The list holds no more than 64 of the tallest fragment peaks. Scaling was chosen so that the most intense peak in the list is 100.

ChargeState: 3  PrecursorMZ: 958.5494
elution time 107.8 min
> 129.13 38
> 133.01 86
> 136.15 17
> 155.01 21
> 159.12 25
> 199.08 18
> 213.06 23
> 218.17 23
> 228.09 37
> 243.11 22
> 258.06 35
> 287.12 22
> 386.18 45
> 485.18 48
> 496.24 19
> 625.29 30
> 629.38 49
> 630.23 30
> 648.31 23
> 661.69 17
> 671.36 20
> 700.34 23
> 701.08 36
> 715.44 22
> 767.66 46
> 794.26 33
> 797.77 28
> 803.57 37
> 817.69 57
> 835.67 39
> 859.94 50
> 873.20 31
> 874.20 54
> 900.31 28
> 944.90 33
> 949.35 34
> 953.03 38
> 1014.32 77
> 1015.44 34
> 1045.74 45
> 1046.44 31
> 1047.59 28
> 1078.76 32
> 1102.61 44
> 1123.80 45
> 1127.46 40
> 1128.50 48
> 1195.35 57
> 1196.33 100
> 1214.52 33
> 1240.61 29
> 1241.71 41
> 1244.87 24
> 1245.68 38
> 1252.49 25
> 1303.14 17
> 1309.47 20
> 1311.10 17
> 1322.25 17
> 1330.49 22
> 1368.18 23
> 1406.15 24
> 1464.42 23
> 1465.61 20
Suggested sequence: SAVQVWLKDGIVLSHLINSLAPNSIAK
Conf.: 0.99
PTMs: none
Precursor error: +3.1 ppm
Share of listed intensity explained: 36%
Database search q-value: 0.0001
Source protein: Transgelin (tagln2.L, A0A1L8FCQ5)
Measured neutral mass: 2872.626 Da
Explained peaks: y2 (218.17), b5 2+ (243.11), b3 (258.06), b4 (386.18), b5 (485.18), y6 (629.38), b6 (671.36), y7 (700.34), b15 2+ (817.69), b16 2+ (874.20), y9 (900.31), y10 (1014.32), y10 M+1 (1015.44), y20 2+ (1045.74), b20-H2O 2+ (1078.76), y21 2+ (1102.61), y11 (1127.46), y22 2+ (1195.35), y12 (1240.61), y23 2+ (1244.87)

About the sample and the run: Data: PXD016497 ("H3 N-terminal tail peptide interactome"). The sample is from Xenopus laevis. The sample: material: egg extract; extract: biotinylated H3.3 N-terminal tail peptide pull-down, streptavidin beads. Protease used: trypsin. Instrument = Orbitrap Fusion; fragmentation = HCD. Expect fragment mass errors of up to 0.5 m/z.